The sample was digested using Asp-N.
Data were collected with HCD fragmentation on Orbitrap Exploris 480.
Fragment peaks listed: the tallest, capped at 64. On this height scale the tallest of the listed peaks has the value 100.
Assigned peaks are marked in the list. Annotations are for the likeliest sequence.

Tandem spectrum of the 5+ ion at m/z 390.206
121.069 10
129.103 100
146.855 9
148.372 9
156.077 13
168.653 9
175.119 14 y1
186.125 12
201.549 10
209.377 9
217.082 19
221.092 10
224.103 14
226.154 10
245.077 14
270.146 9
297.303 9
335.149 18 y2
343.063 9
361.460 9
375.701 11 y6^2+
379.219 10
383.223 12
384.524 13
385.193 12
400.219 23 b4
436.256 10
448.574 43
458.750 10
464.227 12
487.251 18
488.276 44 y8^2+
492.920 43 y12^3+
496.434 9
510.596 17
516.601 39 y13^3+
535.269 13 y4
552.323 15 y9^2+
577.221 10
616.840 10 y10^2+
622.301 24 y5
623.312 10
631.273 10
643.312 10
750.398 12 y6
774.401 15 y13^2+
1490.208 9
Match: DGKVADEEKPKKSSLC(cam)R
Match probability: 0.99
Modified residues: carbamidomethylation on C16; Calculated monoisotopic mass: 1945.9891 Da; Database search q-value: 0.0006; Precursor neutral mass: 1945.994 Da; Cleavage: one end was not made by the enzyme